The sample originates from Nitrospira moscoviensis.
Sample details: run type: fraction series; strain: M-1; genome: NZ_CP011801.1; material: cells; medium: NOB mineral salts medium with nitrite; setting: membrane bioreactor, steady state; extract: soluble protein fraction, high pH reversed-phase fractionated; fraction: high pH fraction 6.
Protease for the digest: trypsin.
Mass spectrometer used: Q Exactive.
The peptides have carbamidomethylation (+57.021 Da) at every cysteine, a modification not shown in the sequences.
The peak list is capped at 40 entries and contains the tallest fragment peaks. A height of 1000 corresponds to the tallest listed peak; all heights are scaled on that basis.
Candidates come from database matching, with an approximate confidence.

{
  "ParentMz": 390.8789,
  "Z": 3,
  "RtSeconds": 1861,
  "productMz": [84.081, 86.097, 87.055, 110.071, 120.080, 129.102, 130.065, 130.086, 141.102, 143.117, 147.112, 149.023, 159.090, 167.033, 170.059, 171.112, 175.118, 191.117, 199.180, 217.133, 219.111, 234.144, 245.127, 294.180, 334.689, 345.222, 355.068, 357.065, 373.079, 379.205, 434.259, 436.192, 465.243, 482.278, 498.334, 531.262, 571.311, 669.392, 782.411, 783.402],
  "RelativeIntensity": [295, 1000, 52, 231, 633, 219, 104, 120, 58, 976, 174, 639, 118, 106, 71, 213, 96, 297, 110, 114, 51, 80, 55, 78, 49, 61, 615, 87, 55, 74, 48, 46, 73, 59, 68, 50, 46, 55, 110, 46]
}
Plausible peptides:
#1 GIAFGGPHSISK: 99%
Modified residues: none; Formula: C53H83N15O15; Share of listed intensity explained: 62%; Bond coverage: 8 of 11; From protein: Conserved exported protein (NITMOv2_1358, A0A0K2G9Y7); Residues: 255-266; Protein's organism: Nitrospira moscoviensis
Fragment annotation: {"84.081": "imm K-NH3", "86.097": "imm L/I", "110.071": "imm H", "120.080": "imm F", "129.102": "y1-H2O+", "130.086": "y1-NH3+", "143.117": "a2+", "147.112": "y1+", "171.112": "b2+", "191.117": "AF-CO internal", "219.111": "AF internal", "234.144": "y2+", "334.689": "y6++", "434.259": "y4+", "465.243": "y9++", "571.311": "y5+", "782.411": "y8+"}